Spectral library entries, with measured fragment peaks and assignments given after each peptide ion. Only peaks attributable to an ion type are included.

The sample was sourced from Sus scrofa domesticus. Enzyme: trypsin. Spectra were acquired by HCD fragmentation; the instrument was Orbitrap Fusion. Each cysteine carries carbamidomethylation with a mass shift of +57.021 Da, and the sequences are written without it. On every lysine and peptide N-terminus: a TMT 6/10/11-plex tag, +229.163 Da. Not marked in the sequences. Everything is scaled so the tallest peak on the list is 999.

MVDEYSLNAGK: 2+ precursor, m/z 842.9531
230.170	999 = cleaved tag;
333.215	161 = a1;
361.210	367 = b1;
376.275	208 = y1;
432.284	73 = a2;
433.296	208 = y2;
460.278	135 = b2;
504.333	172 = y3;
575.305	422 = b3;
601.349	26 = y4-NH3;
618.376	203 = y4;
676.352	71 = a4;
704.346	234 = b4;
731.459	90 = y5;
818.490	192 = y6;
833.943	53 = prec-H2O²⁺;
834.443	91 = prec-NH3²⁺;
839.414	80 = a5;
867.409	145 = b5;
926.447	40 = a6;
936.431	60 = b6-H2O;
954.440	161 = b6;
981.552	132 = y7;
1067.522	57 = b7;
1092.590	27 = y8-H2O;
1110.594	108 = y8;
1181.567	67 = b8;
1225.619	76 = y9;
1252.600	41 = b9;
1324.685	45 = y10
Reliability: confident, 99%

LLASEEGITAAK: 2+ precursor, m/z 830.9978
230.170	999 = cleaved tag;
315.259	366 = a1;
343.254	681 = b1;
376.275	365 = y1;
428.343	92 = a2;
447.312	323 = y2;
456.338	501 = b2;
518.349	251 = y3;
527.375	363 = b3;
586.412	37 = a4;
614.406	166 = b4;
619.397	395 = y4;
715.457	48 = y5-NH3;
725.438	34 = b5-H2O;
732.479	77 = y5;
743.448	190 = b5;
789.502	319 = y6;
821.990	64 = prec-H2O²⁺;
822.491	120 = prec-H2O²⁺ M+1;
872.490	264 = b6;
900.525	34 = y7-H2O;
918.542	155 = y7;
929.512	281 = b7;
1014.603	78 = a8;
1042.594	218 = b8;
1047.585	111 = y8;
1125.633	49 = b9-H2O;
1134.616	215 = y9;
1143.645	80 = b9;
1196.674	49 = b10-H2O;
1205.653	246 = y10;
1214.680	71 = b10;
1285.715	67 = b11;
1318.738	123 = y11
Reliability: confident, 99%

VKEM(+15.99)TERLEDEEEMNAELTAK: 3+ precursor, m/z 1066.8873
230.170	278 = cleaved tag;
301.243	57 = a1;
329.238	35 = b1;
376.275	122 = y1;
447.312	82 = y2;
548.359	111 = y3;
661.443	98 = y4;
686.496	22 = b2;
787.545	42 = a3;
790.484	51 = y5;
815.530	20 = b3;
853.462	82 = b10²⁺;
861.523	49 = y6;
973.993	23 = b12-NH3²⁺;
975.567	40 = y7;
1003.996	38 = y15²⁺;
1045.552	999 = prec-CH4SO³⁺;
1060.880	27 = prec-H2O³⁺;
1068.518	27 = y16²⁺;
1106.599	28 = y8;
1119.049	21 = y17²⁺;
1160.557	29 = b15-H2O²⁺;
1493.732	34 = y11
Reliability: confident, 99%